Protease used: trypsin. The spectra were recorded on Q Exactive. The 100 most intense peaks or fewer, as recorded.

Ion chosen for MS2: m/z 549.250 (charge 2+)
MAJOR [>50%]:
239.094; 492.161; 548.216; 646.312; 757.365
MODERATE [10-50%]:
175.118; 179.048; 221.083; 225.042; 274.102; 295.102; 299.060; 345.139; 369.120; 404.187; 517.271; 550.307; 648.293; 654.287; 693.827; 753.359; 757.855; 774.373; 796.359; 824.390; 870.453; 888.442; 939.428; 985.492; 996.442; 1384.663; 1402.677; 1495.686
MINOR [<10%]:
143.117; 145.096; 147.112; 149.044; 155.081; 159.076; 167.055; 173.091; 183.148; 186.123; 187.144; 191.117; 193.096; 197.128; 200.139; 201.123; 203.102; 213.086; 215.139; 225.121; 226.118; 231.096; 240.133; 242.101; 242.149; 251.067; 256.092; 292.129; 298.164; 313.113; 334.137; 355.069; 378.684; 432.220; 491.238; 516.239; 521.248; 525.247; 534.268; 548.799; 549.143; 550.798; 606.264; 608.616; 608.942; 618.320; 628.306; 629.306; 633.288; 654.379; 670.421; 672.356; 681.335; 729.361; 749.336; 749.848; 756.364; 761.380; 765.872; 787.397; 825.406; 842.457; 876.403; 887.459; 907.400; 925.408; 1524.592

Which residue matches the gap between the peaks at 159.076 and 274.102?
Spacing 115.026 -> aspartate (D), residue mass 115.027.

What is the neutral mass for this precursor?
First m/z − 1.00728, then × 2: 1096.485 Da.

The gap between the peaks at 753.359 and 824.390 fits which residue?
The gap comes to 71.031. The residue that fits is alanine (A), residue mass 71.037.

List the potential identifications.
TGDAVEFQCK
Match confidence: almost certain

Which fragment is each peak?
y1 (147.11), y4 (525.25), y5 (654.29), y6 (753.36), y7 (824.39), y8 (939.43), y9 (996.44), b2 (159.08), b3 (274.10), b4 (345.14), y7-NH3++ (404.19), b3-H2O (256.09)

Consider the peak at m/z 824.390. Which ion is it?
m/z 824.390 = y7; the last 7 residues (AVEFQCK), charge 1+.